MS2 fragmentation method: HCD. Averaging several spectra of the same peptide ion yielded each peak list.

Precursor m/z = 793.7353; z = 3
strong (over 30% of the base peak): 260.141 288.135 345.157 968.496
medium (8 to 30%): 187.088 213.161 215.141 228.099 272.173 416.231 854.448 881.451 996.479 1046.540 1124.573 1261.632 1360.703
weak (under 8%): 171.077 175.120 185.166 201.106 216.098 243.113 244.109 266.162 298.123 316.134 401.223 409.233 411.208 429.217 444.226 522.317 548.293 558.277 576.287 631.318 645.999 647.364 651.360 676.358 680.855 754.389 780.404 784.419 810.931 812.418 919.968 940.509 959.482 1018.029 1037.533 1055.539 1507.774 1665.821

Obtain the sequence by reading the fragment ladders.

Neutral precursor mass: 2378.184 Da, from m/z 793.7353 at charge 3+.

y-ion series, C-terminus onward, starting at 19.018 (water plus a proton):
y1 175.120: +156.102 = R
y2 272.173: +97.053 = P
y3 409.233: +137.060 = H
y4 522.317: +113.084 = L/I
y5 651.360: +129.043 = E
y6 780.404: +129.044 = E
y7 881.451: +101.047 = T
y8 996.479: +115.028 = D
y9 1124.573: +128.094 = K
y10 1261.632: +137.059 = H
y11 1360.703: +99.071 = V
y12 1507.774: +147.071 = F
Gap between the last y ion and the whole peptide (MH+): 871.42 = a gap, left open

The b ions, taken from the N-terminus, build up from a proton (1.007):
b2 288.135: +287.128 = a gap that could be M + R, or T + W
b3 345.157: +57.022 = G
b4 444.226: +99.069 = V

The complement of y 1507.774 lies 428.20 from b 444.226: a gap, left open

What the steps support is [287.128]GV[428.20]FVHKDTEELHPR; they leave the rest open. I and L are not distinguished.

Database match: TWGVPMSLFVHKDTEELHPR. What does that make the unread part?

Gap 287.128 -> TW (287.127)
Gap 428.20 -> PMSL (428.209)
Calculated mass 2378.184 Da; observed 2378.184 Da.

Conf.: confident
Peak assignments:
175.120: y1
244.109: int. WG
260.141: a2
266.162: int. HK
272.173: y2
288.135: b2
298.123: int. PMS-18
316.134: int. PMS
345.157: b3
409.233: y3
416.231: a4
429.217: int. PMSL
444.226: b4
522.317: y4
576.287: int. PMSLF
631.318: y10^2
651.360: y5
680.855: y11^2
754.389: y12^2
780.404: y6
810.931: y13^2
854.448: y14^2
881.451: y7
919.968: y15^2
959.482: y16-18^2
968.496: y16^2
996.479: y8
1018.029: y17^2
1037.533: y18-18^2
1046.540: y18^2
1124.573: y9
1261.632: y10
1360.703: y11
1507.774: y12